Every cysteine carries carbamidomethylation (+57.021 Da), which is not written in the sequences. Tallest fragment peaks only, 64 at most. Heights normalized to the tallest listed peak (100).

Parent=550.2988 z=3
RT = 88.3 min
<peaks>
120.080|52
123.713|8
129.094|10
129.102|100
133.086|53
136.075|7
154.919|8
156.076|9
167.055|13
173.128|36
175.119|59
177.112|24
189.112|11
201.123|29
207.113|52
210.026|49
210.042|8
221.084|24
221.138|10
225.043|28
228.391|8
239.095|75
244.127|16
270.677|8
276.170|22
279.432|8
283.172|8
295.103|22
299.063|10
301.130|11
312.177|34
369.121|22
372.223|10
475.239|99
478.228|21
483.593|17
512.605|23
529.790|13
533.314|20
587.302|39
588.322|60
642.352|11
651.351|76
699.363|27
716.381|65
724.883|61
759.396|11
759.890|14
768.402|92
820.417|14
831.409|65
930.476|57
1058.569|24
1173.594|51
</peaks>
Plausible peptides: {"ISFKDKVDQLYHR": "very high"}
Modified residues: none | Chemical formula: C75H117N21O21 | Error: +0.8 ppm | Cleavages seen: 12 of 12 | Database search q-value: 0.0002 | Precursor neutral mass: 1647.875 Da
Peak annotations: 120.080 = immonium F | 136.075 = immonium Y | 173.128 = a2 | 175.119 = y1 | 201.123 = b2 | 244.127 = internal KD | 276.170 = internal FK | 301.130 = internal YH | 312.177 = y2 | 372.223 = internal KDK | 475.239 = y3 | 478.228 = internal SFKD | 483.593 = y11^3+ | 512.605 = y12^3+ | 529.790 = y8^2+ | 587.302 = y9^2+ | 588.322 = y4 | 651.351 = y10^2+ | 716.381 = y5 | 724.883 = y11^2+ | 759.396 = y12-H2O^2+ | 759.890 = y12-NH3^2+ | 768.402 = y12^2+ | 831.409 = y6 | 930.476 = y7 | 1058.569 = y8 | 1173.594 = y9

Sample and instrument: The study's record names Leishmania tarentolae and Trypanosoma cruzi cruzi. The proteins had been digested by trypsin. What were the spectra measured on? Q Exactive.